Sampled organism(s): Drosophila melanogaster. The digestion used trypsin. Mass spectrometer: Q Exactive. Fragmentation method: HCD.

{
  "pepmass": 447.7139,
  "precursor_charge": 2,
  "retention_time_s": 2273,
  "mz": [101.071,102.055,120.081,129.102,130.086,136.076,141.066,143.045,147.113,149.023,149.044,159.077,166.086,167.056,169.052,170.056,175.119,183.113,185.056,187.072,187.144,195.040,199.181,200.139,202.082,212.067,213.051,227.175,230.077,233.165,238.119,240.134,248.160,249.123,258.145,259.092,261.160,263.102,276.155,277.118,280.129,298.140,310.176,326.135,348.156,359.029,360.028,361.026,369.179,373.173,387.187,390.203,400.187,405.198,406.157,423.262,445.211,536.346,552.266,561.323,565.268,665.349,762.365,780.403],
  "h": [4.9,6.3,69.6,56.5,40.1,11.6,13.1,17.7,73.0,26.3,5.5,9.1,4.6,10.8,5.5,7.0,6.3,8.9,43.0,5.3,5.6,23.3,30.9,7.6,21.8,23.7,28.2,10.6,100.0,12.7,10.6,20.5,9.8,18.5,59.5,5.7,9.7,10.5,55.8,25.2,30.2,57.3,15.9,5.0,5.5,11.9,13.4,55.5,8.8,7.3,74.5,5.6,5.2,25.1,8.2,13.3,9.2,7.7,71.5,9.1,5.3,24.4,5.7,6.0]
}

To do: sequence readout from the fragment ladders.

The precursor m/z of 447.7139 at charge 2+ translates to a neutral mass of 893.413 Da.

y series read C-terminus first; origin at water plus a proton (19.018):
y1 147.113: +128.095 = K
y2 276.155: +129.042 = E
y3 405.198: +129.043 = E
y4 552.266: +147.068 = F
y5 665.349: +113.083 = L/I
From the last y ion up to MH+: 229.07 = a gap consistent with D + N

The steps fix <gap 229.07>LFEEK, where a mass stands for residues that they leave open. Leu and Ile weigh the same, so both are written L.

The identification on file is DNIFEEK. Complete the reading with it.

229.07 = DN (calculated 229.070)
Peptide mass: 893.413 Da (calculated).

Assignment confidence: high
Peak identities:
m/z 102.055: E immonium
m/z 120.081: F immonium
m/z 129.102: y1-H2O
m/z 130.086: y1-NH3
m/z 147.113: y1
m/z 202.082: a2
m/z 212.067: b2-H2O
m/z 213.051: b2-NH3
m/z 230.077: b2
m/z 233.165: int. IF-CO
m/z 249.123: int. FE-CO
m/z 258.145: y2-H2O
m/z 259.092: int. EE
m/z 261.160: int. IF
m/z 276.155: y2
m/z 277.118: int. FE
m/z 326.135: b3-NH3
m/z 387.187: y3-H2O
m/z 390.203: y6^2
m/z 405.198: y3
m/z 552.266: y4
m/z 665.349: y5
m/z 762.365: y6-NH3